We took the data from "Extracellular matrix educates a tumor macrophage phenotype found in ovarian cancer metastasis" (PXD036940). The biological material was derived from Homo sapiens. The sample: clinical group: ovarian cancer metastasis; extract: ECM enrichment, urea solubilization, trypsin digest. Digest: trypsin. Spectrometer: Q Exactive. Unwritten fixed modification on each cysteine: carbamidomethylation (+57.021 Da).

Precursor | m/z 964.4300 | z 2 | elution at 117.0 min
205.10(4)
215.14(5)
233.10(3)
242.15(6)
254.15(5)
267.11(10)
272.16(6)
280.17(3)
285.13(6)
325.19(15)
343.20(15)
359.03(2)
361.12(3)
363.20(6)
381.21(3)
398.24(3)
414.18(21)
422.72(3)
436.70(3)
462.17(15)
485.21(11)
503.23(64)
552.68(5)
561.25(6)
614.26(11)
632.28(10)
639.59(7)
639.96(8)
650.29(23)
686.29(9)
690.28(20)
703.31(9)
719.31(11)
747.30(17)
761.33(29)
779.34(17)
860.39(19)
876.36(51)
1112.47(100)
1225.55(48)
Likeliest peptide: AGLTMNDIDAFEFHEAF (good)
Modified residues: none
Precursor error: -0.2 ppm
Backbone bonds with an ion: 7 of 16
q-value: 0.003
Protein match: Trifunctional enzyme subunit beta, mitochondrial (HADHB, P55084)
Residues the ladder does not order: A1-L3, M5-D7, D9-F11, H14-F17
Ion assignments:
* 503.23 = y4
* 650.29 = y5
* 779.34 = y6
* 1112.47 = y9
* 1225.55 = y10
* 242.15 = b3
* 343.20 = b4
* 703.31 = b7
* 485.21 = y4-18
* 632.28 = y5-18
* 761.33 = y6-18
* 325.19 = b4-18
* 205.10 = internal-TM-28
* 215.14 = internal-LT
* 233.10 = internal-TM
* 254.15 = internal-GLT-18
* 267.11 = internal-HE
* 272.16 = internal-GLT
* 285.13 = internal-FH
* 361.12 = internal-MND
* 414.18 = internal-EFH
* 462.17 = internal-TMND